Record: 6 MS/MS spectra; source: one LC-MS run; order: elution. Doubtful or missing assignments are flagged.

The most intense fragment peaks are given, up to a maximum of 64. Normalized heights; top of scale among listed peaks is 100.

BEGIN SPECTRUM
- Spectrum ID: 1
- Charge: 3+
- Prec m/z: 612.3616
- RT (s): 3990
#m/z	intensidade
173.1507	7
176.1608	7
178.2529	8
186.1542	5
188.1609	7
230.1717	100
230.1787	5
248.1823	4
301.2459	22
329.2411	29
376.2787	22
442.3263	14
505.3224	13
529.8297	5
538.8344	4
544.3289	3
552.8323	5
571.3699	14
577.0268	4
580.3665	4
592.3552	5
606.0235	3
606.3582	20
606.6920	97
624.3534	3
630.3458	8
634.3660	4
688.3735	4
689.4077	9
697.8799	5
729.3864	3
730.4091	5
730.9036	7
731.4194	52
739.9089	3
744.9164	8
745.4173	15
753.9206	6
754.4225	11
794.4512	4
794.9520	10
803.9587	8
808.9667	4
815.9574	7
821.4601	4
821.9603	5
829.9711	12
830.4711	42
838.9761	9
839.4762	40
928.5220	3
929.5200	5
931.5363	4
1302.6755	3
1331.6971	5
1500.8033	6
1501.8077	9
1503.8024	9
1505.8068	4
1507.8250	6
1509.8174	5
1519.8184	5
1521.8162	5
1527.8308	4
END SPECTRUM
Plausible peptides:
1. [TMT6plex]-VIEC[Carbamidomethyl]K[TMT6plex]P[Oxidation]EEK[TMT6plex] (about even)
Peak assignments: 230.17 -> cleaved tag | 301.25 -> a1 | 329.24 -> b1 | 376.28 -> y1 | 442.33 -> b2 | 505.32 -> y2 | 544.33 -> y5-NH3^2 | 571.37 -> b3 | 592.36 -> b6-H2O^2 | 606.36 -> precursor-H2O^3 | 606.69 -> precursor-NH3^3 | 634.37 -> y3 | 688.37 -> y7-H2O^2 | 730.41 -> b8^2 | 744.92 -> y8-H2O^2 | 745.42 -> y8-H2O^2+i | 753.92 -> y8^2

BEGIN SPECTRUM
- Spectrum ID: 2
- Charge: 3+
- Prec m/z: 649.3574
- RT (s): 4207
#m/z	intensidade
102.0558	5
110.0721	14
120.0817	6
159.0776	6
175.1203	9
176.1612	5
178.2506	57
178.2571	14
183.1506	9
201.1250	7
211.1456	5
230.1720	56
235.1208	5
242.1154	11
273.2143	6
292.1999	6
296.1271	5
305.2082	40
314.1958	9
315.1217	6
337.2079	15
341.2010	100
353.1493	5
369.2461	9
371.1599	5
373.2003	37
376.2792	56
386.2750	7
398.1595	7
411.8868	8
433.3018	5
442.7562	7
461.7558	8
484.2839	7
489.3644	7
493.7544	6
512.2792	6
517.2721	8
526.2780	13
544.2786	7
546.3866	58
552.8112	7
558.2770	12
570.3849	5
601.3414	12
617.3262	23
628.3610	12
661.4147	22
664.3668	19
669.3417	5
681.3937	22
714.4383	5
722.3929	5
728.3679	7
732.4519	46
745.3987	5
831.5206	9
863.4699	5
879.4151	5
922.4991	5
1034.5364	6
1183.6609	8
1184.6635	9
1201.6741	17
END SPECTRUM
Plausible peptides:
1. [TMT6plex]-RPM[Oxidation]DP[Oxidation]QEVADGLK[TMT6plex] (more likely than not)
2. [TMT6plex]-RP[Oxidation]MDP[Oxidation]QEVADGLK[TMT6plex] (less likely)
The fragments leave the site open.
Peak assignments (top candidate): 102.06 -> imm E | 230.17 -> cleaved tag | 353.15 -> internal-P[Oxidation]QE-H2O | 371.16 -> internal-P[Oxidation]QE | 373.20 -> b4^2 | 376.28 -> y1 | 386.28 -> b1 | 489.36 -> y2 | 493.75 -> b6^2 | 546.39 -> y3 | 558.28 -> b7^2 | 601.34 -> y9^2 | 661.41 -> y4 | 681.39 -> b4-CH4SO | 714.44 -> y5-H2O | 728.37 -> b4-NH3 | 732.45 -> y5 | 745.40 -> b4 | 831.52 -> y6 | 922.50 -> b6-CH4SO | 1183.66 -> y9-H2O | 1184.66 -> y9-H2O+i | 1201.67 -> y9

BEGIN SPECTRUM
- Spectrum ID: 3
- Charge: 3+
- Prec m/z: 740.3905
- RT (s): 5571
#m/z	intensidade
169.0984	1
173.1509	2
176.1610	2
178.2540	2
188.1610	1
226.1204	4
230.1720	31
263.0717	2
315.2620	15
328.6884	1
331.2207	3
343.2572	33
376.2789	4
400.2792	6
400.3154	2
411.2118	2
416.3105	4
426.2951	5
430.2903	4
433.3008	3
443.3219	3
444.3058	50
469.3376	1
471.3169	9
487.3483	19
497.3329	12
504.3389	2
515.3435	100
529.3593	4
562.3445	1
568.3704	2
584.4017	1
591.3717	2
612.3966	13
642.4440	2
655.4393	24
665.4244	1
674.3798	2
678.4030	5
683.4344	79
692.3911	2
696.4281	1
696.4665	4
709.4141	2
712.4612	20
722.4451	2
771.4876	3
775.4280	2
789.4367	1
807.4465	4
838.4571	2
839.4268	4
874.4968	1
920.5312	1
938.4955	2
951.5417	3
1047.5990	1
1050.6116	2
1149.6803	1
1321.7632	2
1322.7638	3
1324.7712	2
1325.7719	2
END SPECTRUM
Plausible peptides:
1. [TMT6plex]-M[Dioxidation]ITTMVVDM[Oxidation]IESSQK[TMT6plex] (less likely)
2. [TMT6plex]-MITTM[Dioxidation]VVDM[Oxidation]IESSQK[TMT6plex] (less likely)
The fragments leave the site open.
Peak assignments (top candidate): 230.17 -> cleaved tag | 376.28 -> y1 | 504.34 -> y2 | 591.37 -> y3 | 678.40 -> y4 | 789.44 -> y5-H2O | 807.45 -> y5 | 839.43 -> b5 | 920.53 -> y6 | 938.50 -> b6

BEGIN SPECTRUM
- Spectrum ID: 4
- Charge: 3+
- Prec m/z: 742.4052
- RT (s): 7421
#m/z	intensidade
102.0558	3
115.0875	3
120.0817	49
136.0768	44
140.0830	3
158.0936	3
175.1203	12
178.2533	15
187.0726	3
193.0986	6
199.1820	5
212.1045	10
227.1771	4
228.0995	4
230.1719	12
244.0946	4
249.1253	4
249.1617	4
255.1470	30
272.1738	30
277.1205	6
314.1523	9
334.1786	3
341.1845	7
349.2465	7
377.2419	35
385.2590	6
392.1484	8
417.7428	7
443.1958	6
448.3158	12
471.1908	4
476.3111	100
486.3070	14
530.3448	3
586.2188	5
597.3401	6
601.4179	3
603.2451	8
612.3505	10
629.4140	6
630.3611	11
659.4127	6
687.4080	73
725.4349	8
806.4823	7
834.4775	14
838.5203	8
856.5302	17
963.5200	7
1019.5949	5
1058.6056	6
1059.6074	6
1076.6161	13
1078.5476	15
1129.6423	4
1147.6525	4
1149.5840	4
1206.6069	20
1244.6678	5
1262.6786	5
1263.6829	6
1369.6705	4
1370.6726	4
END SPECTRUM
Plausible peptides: unassigned

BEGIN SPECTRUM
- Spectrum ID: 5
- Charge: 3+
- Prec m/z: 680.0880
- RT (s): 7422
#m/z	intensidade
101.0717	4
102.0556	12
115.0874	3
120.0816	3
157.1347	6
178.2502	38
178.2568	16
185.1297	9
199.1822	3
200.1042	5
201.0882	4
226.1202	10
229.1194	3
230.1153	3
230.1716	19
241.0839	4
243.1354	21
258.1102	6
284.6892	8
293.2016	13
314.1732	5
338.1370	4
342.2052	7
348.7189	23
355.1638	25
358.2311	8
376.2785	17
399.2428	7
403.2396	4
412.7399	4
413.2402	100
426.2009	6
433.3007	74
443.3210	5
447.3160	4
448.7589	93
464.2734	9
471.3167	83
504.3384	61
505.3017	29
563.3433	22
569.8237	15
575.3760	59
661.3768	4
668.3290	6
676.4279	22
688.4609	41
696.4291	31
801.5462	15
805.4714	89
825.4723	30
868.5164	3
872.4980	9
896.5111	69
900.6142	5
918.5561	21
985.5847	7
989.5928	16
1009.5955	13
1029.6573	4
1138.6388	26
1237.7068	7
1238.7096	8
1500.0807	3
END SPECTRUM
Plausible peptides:
1. [TMT6plex]-GALPQEALEVIIAAGK[TMT6plex] (almost certain)
Modifications: a TMT 6/10/11-plex tag on the N-terminus and a TMT 6/10/11-plex tag on K16; Elemental formula: C87[13C]8H162N20[15N]2O26; Intensity explained: 63%; Cleavages seen: 13 of 15
Peak assignments: 101.07 -> imm Q | 102.06 -> imm E | 157.13 -> internal-AL-CO | 185.13 -> internal-AL | 200.10 -> internal-AAG | 201.09 -> internal-EA | 226.12 -> internal-PQ | 229.12 -> internal-EV | 230.12 -> internal-QE-CO | 230.17 -> cleaved tag | 243.14 -> internal-LE | 258.11 -> internal-QE | 314.17 -> internal-EAL | 342.21 -> internal-LEV | 355.16 -> internal-PQE | 358.23 -> b2 | 376.28 -> y1 | 413.24 -> internal-ALEV | 426.20 -> internal-PQEA | 433.30 -> y2 | 443.32 -> a3 | 471.32 -> b3 | 504.34 -> y3 | 575.38 -> y4 | 668.33 -> internal-PQEALE | 688.46 -> y5 | 696.43 -> b5 | 801.55 -> y6 | 825.47 -> b6 | 868.52 -> a7 | 896.51 -> b7 | 900.61 -> y7 | 1009.60 -> b8 | 1029.66 -> y8 | 1138.64 -> b9 | 1237.71 -> b10 | 1238.71 -> b10+i

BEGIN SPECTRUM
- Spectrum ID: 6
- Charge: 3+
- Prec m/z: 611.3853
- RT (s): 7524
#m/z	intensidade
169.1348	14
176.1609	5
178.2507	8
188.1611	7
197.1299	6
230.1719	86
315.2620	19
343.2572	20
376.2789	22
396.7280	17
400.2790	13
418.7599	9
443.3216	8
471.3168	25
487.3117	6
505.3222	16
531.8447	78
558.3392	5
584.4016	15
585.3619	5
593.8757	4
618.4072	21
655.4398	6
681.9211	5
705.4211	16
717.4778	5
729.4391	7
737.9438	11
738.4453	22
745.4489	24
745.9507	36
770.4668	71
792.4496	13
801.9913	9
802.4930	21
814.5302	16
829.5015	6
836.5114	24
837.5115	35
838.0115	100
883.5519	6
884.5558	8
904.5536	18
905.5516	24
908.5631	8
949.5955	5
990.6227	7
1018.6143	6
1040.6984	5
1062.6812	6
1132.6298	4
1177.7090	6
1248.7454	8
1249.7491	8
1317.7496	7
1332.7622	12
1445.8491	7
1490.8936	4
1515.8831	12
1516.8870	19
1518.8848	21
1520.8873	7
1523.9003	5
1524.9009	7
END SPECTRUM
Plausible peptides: none found

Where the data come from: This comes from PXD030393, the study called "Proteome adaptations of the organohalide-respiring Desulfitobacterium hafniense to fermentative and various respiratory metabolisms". Sample source (organism): Desulfitobacterium hafniense DCB-2. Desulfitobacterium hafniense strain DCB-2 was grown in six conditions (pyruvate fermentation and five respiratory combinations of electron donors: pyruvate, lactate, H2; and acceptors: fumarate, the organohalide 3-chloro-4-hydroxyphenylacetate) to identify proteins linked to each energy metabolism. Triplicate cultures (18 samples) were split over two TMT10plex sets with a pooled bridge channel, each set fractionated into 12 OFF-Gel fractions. Experimental condition: strain: DCB-2; material: cells; extract: OFF-Gel peptide fraction; fraction: 02. Enzyme used for proteolysis: trypsin. Acquisition details: instrument Orbitrap Fusion Lumos, fragmentation HCD.